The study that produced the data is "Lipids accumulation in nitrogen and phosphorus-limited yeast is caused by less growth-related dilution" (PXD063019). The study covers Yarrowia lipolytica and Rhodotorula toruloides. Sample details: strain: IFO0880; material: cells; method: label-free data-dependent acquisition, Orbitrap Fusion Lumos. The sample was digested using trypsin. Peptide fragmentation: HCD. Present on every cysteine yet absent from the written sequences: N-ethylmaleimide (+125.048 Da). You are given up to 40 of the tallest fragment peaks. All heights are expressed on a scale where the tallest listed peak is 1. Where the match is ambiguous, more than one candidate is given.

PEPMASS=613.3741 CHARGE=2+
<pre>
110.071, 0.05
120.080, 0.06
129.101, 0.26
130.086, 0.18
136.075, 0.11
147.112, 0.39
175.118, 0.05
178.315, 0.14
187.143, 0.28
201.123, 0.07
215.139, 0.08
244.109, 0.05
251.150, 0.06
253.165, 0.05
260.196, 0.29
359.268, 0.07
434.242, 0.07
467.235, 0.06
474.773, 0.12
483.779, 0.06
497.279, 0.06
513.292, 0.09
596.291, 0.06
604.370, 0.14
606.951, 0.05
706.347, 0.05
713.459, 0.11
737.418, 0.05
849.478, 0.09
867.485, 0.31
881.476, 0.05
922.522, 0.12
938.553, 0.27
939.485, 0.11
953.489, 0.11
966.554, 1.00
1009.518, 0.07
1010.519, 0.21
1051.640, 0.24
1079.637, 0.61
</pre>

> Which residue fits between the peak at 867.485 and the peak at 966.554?
Measured gap 99.069 versus residue mass 99.068: a match to valine (V).

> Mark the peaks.
147.112	y1
260.196	y2
359.268	y3
713.459	y7
244.109	b2
513.292	b4
867.485	b8
434.242	b8^2
966.554	b9
483.779	b9^2
1079.637	b10
129.101	y1-18
130.086	y1-17
849.478	b8-18
474.773	b9-18^2
938.553	a9
1051.640	a10
604.370	precursor-18^2
201.123	internal TV

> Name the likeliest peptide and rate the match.
GWLRPVGTVIK - 0.95

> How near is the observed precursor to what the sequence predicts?
Computed m/z 613.3744, giving -0.5 ppm error.

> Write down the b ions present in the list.
b2, b4, b8, b9 and b10.

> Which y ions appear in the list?
y1, y2, y3 and y7.